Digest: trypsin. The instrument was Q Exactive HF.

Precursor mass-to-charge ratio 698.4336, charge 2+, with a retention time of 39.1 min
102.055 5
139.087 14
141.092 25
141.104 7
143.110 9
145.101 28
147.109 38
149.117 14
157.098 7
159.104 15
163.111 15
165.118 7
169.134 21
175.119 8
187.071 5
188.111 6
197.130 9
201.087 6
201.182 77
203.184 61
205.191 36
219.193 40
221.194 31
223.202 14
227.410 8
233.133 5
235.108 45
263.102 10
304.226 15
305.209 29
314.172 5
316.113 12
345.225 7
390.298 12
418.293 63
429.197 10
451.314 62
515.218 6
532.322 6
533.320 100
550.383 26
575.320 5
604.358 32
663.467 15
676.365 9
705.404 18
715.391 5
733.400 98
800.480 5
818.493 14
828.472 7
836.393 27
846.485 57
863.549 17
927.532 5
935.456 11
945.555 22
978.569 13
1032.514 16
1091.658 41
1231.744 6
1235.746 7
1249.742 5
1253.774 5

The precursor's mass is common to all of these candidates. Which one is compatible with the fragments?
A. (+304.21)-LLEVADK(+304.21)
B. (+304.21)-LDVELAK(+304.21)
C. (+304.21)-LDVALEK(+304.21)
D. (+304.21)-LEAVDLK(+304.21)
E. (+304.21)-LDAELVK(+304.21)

(E)

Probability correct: 99%
Interpreted peaks: 533.32 b2, 733.40 b4, 418.29 b1, 451.31 y1, 846.49 b5, 604.36 b3, 305.21 tag ion, 550.38 y2, 945.56 b6, 705.40 a4, 863.55 y5, 663.47 y3, 818.49 a5, 978.57 y6, 316.11 int(DAE), 390.30 a1, 429.20 int(DAEL), 828.47 b5-H2O, 927.53 b6-H2O, 314.17 int(AEL), 102.06 imm. E, 715.39 b4-H2O